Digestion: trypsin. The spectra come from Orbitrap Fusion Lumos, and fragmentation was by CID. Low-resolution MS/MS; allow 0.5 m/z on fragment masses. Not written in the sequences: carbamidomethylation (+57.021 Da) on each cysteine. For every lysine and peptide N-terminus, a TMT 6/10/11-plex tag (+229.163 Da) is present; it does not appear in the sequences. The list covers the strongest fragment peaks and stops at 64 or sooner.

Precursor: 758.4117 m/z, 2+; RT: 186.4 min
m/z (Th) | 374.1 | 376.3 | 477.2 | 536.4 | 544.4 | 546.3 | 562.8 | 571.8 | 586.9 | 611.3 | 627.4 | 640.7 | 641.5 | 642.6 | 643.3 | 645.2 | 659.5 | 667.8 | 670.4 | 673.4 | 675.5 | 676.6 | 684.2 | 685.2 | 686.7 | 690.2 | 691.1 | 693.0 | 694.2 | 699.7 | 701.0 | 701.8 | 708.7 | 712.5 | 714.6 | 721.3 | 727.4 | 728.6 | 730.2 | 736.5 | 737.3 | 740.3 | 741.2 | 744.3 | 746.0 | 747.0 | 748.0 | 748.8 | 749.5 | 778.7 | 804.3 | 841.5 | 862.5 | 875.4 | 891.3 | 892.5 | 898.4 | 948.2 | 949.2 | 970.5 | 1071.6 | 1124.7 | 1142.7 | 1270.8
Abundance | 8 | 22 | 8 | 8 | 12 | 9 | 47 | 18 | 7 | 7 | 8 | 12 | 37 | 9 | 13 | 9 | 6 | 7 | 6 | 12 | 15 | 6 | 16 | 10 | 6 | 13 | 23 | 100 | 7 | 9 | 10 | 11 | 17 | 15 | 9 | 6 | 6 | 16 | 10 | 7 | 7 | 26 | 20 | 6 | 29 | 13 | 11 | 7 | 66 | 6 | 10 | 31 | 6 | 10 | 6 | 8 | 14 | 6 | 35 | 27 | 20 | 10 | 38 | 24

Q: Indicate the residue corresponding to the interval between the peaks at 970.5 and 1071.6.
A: Spacing 101.1 -> threonine (T), residue mass 101.0.

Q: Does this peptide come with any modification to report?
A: Nope.

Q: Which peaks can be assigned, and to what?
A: 374.1 -> y3+ +QNL; 546.3 -> y5+ +TA; 675.5 -> y6+ +E; 804.3 -> y7+ +E; 875.4 -> y8+ +A; 641.5 -> b4+; 712.5 -> b5+ +A; 841.5 -> b6+ +E; 970.5 -> b7+ +E; 1071.6 -> b8+ +T; 1142.7 -> b9+ +A; 1270.8 -> b10+ +Q; 1124.7 -> b9-H2O+; 749.5 -> parent-H2O++; 642.6 -> b4+ isotope; 676.6 -> y6+ isotope

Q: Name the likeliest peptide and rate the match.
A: VQALAEETAQNL (99%)

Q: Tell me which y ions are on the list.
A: y3, y5, y6, y7 and y8.

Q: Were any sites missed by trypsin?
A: It has none.

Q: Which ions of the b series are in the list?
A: b4, b5, b6, b7, b8, b9 and b10.

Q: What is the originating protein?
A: Exocyst complex component 8 (Exoc8, O54924), residues 44 to 55.